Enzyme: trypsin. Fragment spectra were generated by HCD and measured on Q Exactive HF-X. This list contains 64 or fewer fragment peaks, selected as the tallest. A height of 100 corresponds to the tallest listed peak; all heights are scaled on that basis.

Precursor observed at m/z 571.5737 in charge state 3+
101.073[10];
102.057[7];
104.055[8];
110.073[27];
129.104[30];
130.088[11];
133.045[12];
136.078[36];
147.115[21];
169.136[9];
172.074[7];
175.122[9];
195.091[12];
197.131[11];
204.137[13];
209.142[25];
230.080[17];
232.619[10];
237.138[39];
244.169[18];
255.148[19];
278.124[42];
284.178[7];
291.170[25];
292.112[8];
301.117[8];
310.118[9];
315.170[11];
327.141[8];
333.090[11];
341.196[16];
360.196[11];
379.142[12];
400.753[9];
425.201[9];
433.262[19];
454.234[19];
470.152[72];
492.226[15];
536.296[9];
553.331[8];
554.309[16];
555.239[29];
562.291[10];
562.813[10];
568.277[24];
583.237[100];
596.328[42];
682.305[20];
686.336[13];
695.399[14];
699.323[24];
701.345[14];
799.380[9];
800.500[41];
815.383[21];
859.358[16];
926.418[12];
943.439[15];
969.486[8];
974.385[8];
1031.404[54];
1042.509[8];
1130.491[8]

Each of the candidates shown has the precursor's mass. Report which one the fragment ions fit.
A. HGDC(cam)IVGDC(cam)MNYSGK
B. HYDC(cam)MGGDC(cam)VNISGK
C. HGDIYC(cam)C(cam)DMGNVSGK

Answer: A
Tally of matched b and y ions: 14 for A, 3 for B and 5 for C.

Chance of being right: 99%
Peak annotations: 104.055 imm. M, 110.073 imm. H, 129.104 y1-H2O, 130.088 y1-NH3, 133.045 imm. C(cam), 136.078 imm. Y, 147.115 y1, 195.091 b2, 204.137 y2, 291.170 y3, 310.118 b3, 333.090 int GDC(cam), 454.234 y4, 470.152 b4, 555.239 a5, 568.277 y5, 583.237 b5, 682.305 b6, 699.323 y6, 859.358 y7, 974.385 y8, 1031.404 y9